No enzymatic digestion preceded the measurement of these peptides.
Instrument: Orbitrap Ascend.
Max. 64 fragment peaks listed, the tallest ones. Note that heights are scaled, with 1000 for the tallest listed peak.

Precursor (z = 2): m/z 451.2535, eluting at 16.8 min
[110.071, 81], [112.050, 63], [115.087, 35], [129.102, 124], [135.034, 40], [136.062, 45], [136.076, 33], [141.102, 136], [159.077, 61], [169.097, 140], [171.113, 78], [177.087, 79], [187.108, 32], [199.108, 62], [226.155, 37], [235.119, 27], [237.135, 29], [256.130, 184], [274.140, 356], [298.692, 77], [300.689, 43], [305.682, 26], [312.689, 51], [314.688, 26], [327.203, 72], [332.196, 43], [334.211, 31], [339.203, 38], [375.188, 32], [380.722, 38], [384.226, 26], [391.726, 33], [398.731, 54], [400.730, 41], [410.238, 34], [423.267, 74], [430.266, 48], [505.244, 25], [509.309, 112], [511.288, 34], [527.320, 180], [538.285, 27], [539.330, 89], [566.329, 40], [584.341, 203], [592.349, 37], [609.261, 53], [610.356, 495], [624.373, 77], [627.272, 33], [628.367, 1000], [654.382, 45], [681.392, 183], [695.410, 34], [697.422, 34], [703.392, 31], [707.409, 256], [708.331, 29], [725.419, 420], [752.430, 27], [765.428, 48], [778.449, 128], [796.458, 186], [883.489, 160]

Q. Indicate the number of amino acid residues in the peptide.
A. Peptide length = 9 residues.

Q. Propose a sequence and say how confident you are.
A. TPKTVTPAS
ID confidence: 99%

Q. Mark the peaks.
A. 141.102: int PA-CO | 159.077: y2-H2O | 169.097: int PA | 171.113: a2 | 177.087: y2 | 199.108: b2 | 226.155: int PK | 256.130: y3-H2O | 274.140: y3 | 305.682: b6-H2O^2 | 314.688: b6^2 | 327.203: b3 | 375.188: y4 | 391.726: y8-H2O^2 | 398.731: b8^2 | 400.730: y8^2 | 410.238: b4-H2O | 430.266: int KTVT | 509.309: b5-H2O | 527.320: b5 | 610.356: b6-H2O | 624.373: int PKTVTP | 628.367: b6 | 697.422: a7 | 707.409: b7-H2O | 725.419: b7 | 778.449: b8-H2O | 796.458: b8

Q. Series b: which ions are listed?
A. b2, b3, b5, b6, b7 and b8.

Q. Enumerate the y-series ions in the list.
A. y2, y3, y4 and y8.

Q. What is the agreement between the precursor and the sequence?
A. The calculated m/z is 451.2531, so the error is +0.9 ppm.